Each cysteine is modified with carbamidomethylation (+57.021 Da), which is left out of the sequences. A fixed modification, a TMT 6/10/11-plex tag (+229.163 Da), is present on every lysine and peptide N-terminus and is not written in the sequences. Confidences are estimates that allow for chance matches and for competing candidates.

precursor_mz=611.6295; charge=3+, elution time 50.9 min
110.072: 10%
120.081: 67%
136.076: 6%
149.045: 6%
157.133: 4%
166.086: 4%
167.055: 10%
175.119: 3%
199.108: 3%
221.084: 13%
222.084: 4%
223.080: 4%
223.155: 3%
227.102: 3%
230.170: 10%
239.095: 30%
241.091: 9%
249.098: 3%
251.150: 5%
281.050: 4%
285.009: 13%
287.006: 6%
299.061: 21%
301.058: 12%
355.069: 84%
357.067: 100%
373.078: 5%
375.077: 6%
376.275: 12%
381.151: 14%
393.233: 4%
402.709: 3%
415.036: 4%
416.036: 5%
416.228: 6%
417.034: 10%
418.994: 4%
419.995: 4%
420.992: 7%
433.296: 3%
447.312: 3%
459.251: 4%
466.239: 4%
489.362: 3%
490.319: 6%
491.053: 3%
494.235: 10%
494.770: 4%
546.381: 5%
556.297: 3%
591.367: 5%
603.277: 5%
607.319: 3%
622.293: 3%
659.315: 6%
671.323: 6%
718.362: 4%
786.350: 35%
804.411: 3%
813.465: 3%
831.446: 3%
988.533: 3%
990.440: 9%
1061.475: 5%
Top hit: YYDDFGAIDQHIF (good)
Mods: only the fixed ones
Bonds covered: 9 of 12
Order not shown by the fragments: F5-G6, D9-Q10, H11-I12
Ions assigned: 166.086: y1+ | 416.228: y3+ | 659.315: y5+ | 393.233: b1+ | 556.297: b2+ | 671.323: b3+ | 786.350: b4+ | 990.440: b6+ | 1061.475: b7+ | 381.151: internal-DQH | 494.235: internal-IDQH | 110.072: Imm-H | 120.081: Imm-F | 136.076: Imm-Y | 230.170: tag ion

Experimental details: Derived from Oceanidesulfovibrio marinus. Sample details: run type: fraction series; strain: CS1; material: cells. The protease used was trypsin. Mass spectrometer Q Exactive Plus, fragmentation HCD.